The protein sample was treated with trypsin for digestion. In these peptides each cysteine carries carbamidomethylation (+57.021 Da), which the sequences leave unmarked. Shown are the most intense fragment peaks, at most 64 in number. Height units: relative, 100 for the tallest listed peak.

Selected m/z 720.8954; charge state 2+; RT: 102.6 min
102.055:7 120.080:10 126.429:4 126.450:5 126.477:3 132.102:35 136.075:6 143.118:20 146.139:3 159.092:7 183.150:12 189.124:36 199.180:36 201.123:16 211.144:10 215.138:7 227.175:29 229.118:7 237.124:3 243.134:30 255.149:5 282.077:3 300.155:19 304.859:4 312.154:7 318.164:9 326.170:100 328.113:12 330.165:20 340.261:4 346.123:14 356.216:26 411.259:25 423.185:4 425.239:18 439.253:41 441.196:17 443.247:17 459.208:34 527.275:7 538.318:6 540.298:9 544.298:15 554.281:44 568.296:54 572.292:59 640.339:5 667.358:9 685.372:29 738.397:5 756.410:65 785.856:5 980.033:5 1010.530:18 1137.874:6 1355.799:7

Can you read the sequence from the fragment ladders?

Precursor: m/z 720.8954; charge: 2+; neutral mass: 1439.776 Da.

y series | from C-terminus | start H2O + H+ (19.018):
y1 132.102: +113.084 = L/I
y2 189.124: +57.022 = G
y3 318.164: +129.040 = E
y? 756.410: +438.246 = an unread stretch
Final y -> MH+: 684.37 = an unread stretch

b series, read from the N-terminus, starting from a proton (1.007):
b2 227.175: +226.168 = possibly L/I + L/I
b3 356.216: +129.041 = E
b4 443.247: +87.031 = S
b5 572.292: +129.045 = E
b6 685.372: +113.080 = L/I
b? 1010.530: +325.158 = an unread stretch

Given the precursor mass, the b ion at 1010.530 and the y ion at 318.164 break bonds that are 113.10 apart: L/I

From these steps alone: {226.168}ESEL{325.158}LEGL. Read L as L or I.

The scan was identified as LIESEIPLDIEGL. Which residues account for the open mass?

LI accounts for the 226.168 gap (calc. 226.168).
PLD accounts for the 325.158 gap (calc. 325.164).
Its calculated mass is 1439.776 Da, and the precursor gives 1439.776.

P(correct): 99%
Peaks accounted for: imm. E = 102.06, y1 = 132.10, int. IP-CO = 183.15, y2 = 189.12, a2 = 199.18, int. LD-CO = 201.12, int. IP = 211.14, int. IE-CO = 215.14, b2 = 227.18, int. LD = 229.12, int. IE = 243.13, y3-H2O = 300.16, int. IES-H2O = 312.15, y3 = 318.16, int. PLD = 326.17, int. ESE-H2O = 328.11, int. IES = 330.17, int. ESE = 346.12, b3 = 356.22, b4-H2O = 425.24, int. IPLD = 439.25, b4 = 443.25, int. IESE = 459.21, a5 = 544.30, b5-H2O = 554.28, int. PLDIE = 568.30, b5 = 572.29, b6-H2O = 667.36, b6 = 685.37, y7-H2O = 738.40, y7 = 756.41, b9 = 1010.53